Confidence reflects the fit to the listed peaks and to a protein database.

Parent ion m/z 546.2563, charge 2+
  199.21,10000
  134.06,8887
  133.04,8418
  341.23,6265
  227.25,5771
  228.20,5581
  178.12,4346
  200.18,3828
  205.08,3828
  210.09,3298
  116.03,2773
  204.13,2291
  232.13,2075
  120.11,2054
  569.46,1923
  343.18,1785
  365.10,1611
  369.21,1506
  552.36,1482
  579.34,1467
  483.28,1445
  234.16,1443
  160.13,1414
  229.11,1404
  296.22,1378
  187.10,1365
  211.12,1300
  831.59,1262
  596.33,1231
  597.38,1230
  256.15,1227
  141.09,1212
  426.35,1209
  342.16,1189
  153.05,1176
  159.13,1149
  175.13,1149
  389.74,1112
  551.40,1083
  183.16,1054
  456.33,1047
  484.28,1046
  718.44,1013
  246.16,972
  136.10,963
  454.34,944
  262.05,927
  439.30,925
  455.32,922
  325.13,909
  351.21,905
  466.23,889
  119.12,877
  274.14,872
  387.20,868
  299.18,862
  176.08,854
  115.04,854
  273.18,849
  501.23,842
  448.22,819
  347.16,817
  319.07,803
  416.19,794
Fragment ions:
* 134.06 = y1 +D
* 205.08 = y2 +A
* 365.10 = y3 +C(cam)
* 466.23 = y4 +T
* 227.25 = b2 +LL
* 341.23 = b3 +N
* 454.34 = b4 +L
* 116.03 = y1-H2O
* 187.10 = y2-H2O
* 347.16 = y3-H2O
* 551.40 = b5-H2O
* 552.36 = b5-NH3
* 199.21 = a2
* 426.35 = a4
Hits:
* LLNLDGTC(cam)AD (firm)
Theoretical neutral mass: 1090.4965 Da
Mass error: +1.4 ppm
Cleavages seen: 7 of 9
Precursor neutral mass: 1090.498 Da
Residues the ladder does not order: D5-G6

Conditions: The proteins underwent trypsin digestion. Fragmented using HCD. Fragment masses are of low resolution, good to about 0.5 m/z.